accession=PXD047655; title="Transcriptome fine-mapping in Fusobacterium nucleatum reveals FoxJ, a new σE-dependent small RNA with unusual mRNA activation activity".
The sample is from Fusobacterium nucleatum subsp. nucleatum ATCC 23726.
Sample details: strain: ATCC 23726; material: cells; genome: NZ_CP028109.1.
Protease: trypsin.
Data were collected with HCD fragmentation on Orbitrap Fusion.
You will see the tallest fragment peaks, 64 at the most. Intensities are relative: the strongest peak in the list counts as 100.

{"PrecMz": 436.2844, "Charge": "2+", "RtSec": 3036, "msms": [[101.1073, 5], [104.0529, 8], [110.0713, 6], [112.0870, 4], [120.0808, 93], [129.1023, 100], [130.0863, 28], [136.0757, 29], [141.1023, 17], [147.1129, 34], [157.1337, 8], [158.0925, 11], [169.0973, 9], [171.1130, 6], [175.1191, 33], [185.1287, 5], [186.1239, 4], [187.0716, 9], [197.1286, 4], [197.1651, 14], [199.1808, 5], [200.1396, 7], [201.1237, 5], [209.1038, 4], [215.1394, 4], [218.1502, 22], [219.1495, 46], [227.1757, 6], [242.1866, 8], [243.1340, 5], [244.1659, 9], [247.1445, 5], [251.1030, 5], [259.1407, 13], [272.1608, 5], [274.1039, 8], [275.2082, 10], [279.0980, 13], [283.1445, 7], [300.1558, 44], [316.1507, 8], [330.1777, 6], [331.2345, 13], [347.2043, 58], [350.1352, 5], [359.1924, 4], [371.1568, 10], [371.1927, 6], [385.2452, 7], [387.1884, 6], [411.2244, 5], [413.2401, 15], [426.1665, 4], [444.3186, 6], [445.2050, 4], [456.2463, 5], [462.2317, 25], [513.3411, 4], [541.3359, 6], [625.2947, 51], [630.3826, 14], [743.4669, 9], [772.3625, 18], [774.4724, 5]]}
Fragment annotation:
- y1, 147.1129
- y2, 218.1502
- y3, 331.2345
- y4, 444.3186
- y6, 630.3826
- y7, 743.4669
- b2, 242.1866
- b5, 541.3359
- y1-H2O, 129.1023
- y1-NH3, 130.0863
- y2-H2O, 200.1396
- y2-NH3, 201.1237
- b4-NH3, 411.2244
- a1, 101.1073
- a5, 513.3411
First choice: KLGEILAK 0.99
Modified residues: none
Calculated mass: 870.5539 Da
Protein match: Large ribosomal subunit protein uL13 (rplM, D5R9X0)
Protein's organism: Fusobacterium nucleatum
Residues the ladder does not order: G3-E4